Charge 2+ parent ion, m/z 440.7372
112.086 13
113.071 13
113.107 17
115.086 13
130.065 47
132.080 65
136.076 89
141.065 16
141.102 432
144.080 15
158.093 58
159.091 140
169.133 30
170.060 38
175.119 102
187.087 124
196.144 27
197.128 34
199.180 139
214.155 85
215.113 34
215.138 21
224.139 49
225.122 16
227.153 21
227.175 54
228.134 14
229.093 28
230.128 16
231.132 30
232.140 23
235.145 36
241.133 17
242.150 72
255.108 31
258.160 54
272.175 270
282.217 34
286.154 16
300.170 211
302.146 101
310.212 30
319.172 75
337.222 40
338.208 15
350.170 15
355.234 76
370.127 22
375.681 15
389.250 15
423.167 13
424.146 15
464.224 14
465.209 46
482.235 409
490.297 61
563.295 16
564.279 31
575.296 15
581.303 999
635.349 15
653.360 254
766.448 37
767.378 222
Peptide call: LWVYSGR - 99%
Mods: none
Elemental formula: C42H61N11O10
Bonds covered: 6 of 6
Residues whose order the peaks leave open: none
Explained peaks: 175.119 is y1, 232.140 is y2, 319.172 is y3, 482.235 is y4, 581.303 is y5, 767.378 is y6, 300.170 is b2, 158.093 is y1-17, 215.113 is y2-17, 302.146 is y3-17, 464.224 is y4-18, 465.209 is y4-17, 563.295 is y5-18, 564.279 is y5-17, 375.681 is y6-17^2, 272.175 is a2, 258.160 is internal-WV-28, 286.154 is internal-WV, 350.170 is internal-VYS, 112.086 is R-17 immonium, 136.076 is Y immonium, 159.091 is W immonium

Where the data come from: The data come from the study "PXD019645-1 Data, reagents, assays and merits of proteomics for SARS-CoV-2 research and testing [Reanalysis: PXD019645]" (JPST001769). The data also served to build spectral libraries for DIA and PRM assays of SARS-CoV-2 proteins. Cell line proteomes, likely fractionated for deep coverage and in part stable isotope labelled; LC-MS/MS on Orbitrap Fusion Lumos; reprocessed with MaxQuant. Enzymatic digestion was performed using trypsin. Instrument | Orbitrap Fusion Lumos.